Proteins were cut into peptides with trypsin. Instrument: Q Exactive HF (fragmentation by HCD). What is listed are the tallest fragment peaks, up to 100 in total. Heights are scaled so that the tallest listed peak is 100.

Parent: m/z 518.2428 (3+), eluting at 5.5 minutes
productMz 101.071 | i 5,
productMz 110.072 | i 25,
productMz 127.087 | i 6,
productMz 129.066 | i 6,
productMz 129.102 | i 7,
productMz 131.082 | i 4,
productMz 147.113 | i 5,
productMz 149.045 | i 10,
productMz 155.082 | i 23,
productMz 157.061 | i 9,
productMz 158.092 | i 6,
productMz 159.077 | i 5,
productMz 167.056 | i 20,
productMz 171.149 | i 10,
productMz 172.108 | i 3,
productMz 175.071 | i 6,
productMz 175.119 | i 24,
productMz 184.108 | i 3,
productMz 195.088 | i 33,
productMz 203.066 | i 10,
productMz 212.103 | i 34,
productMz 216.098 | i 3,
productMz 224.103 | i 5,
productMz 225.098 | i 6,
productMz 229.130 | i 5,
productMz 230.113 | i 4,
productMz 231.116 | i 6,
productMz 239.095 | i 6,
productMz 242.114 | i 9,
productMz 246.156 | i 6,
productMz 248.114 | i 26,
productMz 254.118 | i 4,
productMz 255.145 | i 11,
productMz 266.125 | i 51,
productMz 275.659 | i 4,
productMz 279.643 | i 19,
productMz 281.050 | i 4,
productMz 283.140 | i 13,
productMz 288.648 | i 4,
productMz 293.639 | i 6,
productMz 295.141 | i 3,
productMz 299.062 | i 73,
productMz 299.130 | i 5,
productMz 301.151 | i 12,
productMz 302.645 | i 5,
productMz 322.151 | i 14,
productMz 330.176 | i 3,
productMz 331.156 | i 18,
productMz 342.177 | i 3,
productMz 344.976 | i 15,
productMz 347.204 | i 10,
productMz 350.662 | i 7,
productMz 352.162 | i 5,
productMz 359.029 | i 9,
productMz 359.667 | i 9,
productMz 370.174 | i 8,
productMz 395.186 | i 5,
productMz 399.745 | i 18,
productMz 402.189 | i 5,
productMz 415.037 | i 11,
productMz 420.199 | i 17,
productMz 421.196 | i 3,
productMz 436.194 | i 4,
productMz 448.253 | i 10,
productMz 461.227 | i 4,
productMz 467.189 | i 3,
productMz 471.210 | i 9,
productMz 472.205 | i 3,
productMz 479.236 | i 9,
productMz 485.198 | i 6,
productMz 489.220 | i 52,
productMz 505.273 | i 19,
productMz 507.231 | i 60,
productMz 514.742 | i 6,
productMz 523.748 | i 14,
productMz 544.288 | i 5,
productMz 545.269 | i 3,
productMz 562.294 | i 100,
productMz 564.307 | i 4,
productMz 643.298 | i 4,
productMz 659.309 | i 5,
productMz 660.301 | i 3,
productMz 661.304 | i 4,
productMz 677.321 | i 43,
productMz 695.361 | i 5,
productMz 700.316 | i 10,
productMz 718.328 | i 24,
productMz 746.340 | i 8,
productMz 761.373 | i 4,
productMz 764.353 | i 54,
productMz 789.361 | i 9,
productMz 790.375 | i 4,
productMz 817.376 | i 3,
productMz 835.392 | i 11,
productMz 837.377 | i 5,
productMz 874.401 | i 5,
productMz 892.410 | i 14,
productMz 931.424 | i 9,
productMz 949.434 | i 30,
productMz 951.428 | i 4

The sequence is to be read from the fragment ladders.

The precursor m/z of 518.2428 at charge 3+ translates to a neutral mass of 1551.707 Da.

Series: y; read from: C-terminus; start: water plus a proton (19.018):
y1 175.119: +156.101 = R
y2 246.156: +71.037 = A
y3 347.204: +101.048 = T
y4 448.253: +101.049 = T
y5 505.273: +57.020 = G
y6 562.294: +57.021 = G
y7 677.321: +115.027 = D
y8 764.353: +87.032 = S
y9 835.392: +71.039 = A
y10 892.410: +57.018 = G
y11 949.434: +57.024 = G
Subtract the last y ion from the whole peptide (MH+): 603.28 = an open gap

b ions read from the N-terminal end; the starting point is a proton (1.007):
b2 195.088: +194.081 = perhaps G + H (order unknown)
b3 266.125: +71.037 = A
b5 420.199: +154.074 = perhaps G + P (order unknown)
b6 507.231: +87.032 = S
b8 661.304: +154.073 = perhaps G + P (order unknown)
b9 718.328: +57.024 = G
b10 789.361: +71.033 = A

Joining the ladders at b 507.231 and y 949.434: 97.06 = P

That gives {194.081}A{154.074}SPGGASDGGTTAR; these steps do not settle the rest.

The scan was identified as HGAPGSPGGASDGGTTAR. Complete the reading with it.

HG accounts for the 194.081 gap (calc. 194.080).
PG accounts for the 154.074 gap (calc. 154.074).
The peptide's calculated mass is 1551.703 Da.

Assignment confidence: very high
Interpreted peaks:
562.294	y6
507.231	b6
764.353	y8
489.220	b6-H2O
266.125	b3
677.321	y7
212.103	PGG internal
195.088	b2
949.434	y11
248.114	b3-H2O
110.072	immonium H
718.328	b9
175.119	y1
155.082	PG internal
505.273	y5
331.156	b8²⁺
420.199	b5
322.151	b8-H2O²⁺
523.748	y12²⁺
892.410	y10
283.140	GAPG internal
835.392	y9
448.253	y4
347.204	y3
700.316	b9-H2O
203.066	SD internal
931.424	y11-H2O
479.236	a6
359.667	b9²⁺
242.114	PGS internal
789.361	b10
746.340	y8-H2O
370.174	PGGAS internal
350.662	b9-H2O²⁺
175.071	SD-CO internal
246.156	y2
127.087	PG-CO internal
129.066	GA internal
293.639	b7-H2O²⁺
514.742	y12-H2O²⁺
158.092	y1-NH3
485.198	PGGASD internal
101.071	GA-CO internal
224.103	PGS-H2O internal
544.288	y6-H2O
159.077	AS internal
874.401	y10-H2O
402.189	b5-H2O
302.645	b7²⁺
395.186	b10²⁺
659.309	y7-H2O
229.130	y2-NH3
643.298	b8-H2O
131.082	AS-CO internal
761.373	a10
661.304	b8
254.118	b6²⁺
545.269	y6-NH3
660.301	y7-NH3
330.176	y3-NH3
817.376	y9-H2O
216.098	GAS internal